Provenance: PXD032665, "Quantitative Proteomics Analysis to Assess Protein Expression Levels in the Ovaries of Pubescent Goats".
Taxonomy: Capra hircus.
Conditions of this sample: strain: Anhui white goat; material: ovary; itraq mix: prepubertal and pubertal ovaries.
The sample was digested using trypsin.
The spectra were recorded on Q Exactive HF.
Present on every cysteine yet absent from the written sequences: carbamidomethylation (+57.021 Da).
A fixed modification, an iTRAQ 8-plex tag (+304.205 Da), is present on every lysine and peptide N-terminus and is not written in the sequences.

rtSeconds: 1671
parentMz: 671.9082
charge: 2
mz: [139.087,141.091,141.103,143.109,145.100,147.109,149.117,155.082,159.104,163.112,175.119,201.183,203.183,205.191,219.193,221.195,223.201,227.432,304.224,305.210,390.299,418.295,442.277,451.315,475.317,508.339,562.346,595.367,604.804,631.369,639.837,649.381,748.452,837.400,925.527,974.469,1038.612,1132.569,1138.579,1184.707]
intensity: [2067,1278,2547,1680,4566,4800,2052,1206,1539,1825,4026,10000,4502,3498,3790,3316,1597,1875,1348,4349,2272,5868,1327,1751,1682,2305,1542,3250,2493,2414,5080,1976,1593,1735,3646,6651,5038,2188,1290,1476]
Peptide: IGSSVSGK
Assignment confidence: 99%
Other candidates: none
Precursor error: -4.4 ppm | Explained intensity: 28% | Bonds covered: 7 of 7 | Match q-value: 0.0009
What each peak is:
m/z 418.295: b1
m/z 305.210: cleaved tag
m/z 925.527: y7
m/z 595.367: y3
m/z 631.369: b4-H2O
m/z 508.339: y2
m/z 390.299: a1
m/z 649.381: b4
m/z 451.315: y1
m/z 475.317: b2
m/z 748.452: b5
m/z 562.346: b3